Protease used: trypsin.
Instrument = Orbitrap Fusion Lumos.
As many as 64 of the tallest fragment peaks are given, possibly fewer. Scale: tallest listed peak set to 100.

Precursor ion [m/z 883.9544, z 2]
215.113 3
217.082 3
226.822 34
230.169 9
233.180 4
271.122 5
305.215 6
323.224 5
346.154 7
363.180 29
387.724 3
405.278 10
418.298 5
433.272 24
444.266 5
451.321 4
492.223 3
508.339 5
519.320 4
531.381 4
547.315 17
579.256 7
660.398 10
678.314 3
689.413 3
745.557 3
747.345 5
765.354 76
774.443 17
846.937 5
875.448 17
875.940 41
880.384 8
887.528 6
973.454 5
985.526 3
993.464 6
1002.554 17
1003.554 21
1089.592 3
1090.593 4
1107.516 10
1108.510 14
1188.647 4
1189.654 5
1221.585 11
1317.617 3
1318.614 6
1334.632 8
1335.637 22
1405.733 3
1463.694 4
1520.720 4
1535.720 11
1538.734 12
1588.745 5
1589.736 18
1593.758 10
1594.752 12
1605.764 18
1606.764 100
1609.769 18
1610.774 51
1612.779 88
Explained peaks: y7 at 765.354 | y3 at 363.180 | b1 at 433.272 | b6 isotope at 1003.554 | prec-NH3++ at 875.448 | b4 at 774.443 | b2 at 547.315 | b6 at 1002.554 | y10 isotope at 1108.510 | y10 at 1107.516 | b3 at 660.398 | a1 at 405.278 | y12 at 1334.632 | y8 at 880.384 | y5 at 579.256 | y3-NH3 at 346.154 | y9 at 993.464 | tag ion at 305.215 | b5 at 887.528 | b8 isotope at 1189.654 | y7-H2O at 747.345 | a2 at 519.320 | b8 at 1188.647 | y2-NH3 at 215.113 | y4 at 492.223 | b6-NH3 at 985.526 | y12-NH3 at 1317.617 | b7 at 1089.592
Candidates:
1. (+304.21)-QNLNIDSVSEMRG (near certain)
Molecular formula: C66[13C]7H124N20[15N]2O26S; Explained intensity: 39%; Bonds covered: 10 of 12